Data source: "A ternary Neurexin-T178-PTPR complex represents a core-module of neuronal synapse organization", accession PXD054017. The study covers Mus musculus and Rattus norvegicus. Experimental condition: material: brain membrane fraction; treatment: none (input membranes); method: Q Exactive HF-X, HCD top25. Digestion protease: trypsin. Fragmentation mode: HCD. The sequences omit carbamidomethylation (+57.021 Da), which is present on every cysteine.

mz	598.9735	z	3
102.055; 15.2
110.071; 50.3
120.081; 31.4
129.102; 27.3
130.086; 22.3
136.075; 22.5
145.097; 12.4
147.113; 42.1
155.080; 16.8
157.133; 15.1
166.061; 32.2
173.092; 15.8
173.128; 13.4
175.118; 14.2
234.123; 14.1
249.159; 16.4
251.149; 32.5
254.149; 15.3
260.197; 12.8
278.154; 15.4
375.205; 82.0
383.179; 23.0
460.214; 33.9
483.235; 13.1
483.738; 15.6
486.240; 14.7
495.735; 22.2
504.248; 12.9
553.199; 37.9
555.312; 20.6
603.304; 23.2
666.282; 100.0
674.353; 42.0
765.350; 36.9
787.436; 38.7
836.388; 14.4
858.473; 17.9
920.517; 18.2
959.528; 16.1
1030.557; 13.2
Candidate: HNADDIVATALAVEPMK
Est. probability: 99%
Not ruled out: none found
Modifications: none; Calculated mass: 1793.8982 Da; Error: +0.3 ppm; Bonds covered: 11 of 16
Identified fragments: 102.055 is imm E, 110.071 is imm H, 129.102 is y1-H2O, 130.086 is y1-NH3, 145.097 is internal AT-CO, 147.113 is y1, 155.080 is internal AT-H2O, 173.092 is internal AT, 278.154 is y2, 375.205 is y3, 383.179 is b7++, 460.214 is b9-H2O++, 486.240 is y4-H2O, 495.735 is b10-H2O++, 504.248 is y4, 553.199 is b5, 666.282 is b6, 674.353 is y6, 765.350 is b7, 787.436 is y7, 836.388 is b8, 858.473 is y8, 959.528 is y9, 1030.557 is y10